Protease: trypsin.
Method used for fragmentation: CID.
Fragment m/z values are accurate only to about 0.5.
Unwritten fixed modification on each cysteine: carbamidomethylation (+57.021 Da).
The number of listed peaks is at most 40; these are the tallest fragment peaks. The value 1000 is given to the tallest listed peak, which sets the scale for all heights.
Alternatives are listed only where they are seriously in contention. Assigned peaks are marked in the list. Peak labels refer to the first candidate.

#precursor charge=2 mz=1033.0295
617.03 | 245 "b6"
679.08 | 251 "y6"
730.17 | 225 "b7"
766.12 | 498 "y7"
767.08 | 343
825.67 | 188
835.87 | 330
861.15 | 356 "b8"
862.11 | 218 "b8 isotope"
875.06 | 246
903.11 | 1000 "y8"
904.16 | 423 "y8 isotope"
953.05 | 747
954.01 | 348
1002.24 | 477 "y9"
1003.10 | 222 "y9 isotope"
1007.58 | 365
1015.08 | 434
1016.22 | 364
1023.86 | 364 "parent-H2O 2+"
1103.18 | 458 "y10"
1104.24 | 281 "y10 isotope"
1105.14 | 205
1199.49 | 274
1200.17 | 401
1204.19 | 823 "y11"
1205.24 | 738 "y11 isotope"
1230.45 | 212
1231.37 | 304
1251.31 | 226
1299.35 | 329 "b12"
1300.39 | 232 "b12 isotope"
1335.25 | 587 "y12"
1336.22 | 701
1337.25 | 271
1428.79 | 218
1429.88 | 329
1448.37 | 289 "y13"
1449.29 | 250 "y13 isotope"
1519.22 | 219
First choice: FGIVEALMTTVHSMTATQK
Confidence in the match: 90%
Elemental formula: C90H149N23O28S2
Theoretical neutral mass: 2064.0384 Da
Matched intensity: 55%
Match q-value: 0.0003
Neutral mass: 2064.044 Da
Order not shown by the fragments: F1-A6, M14-K19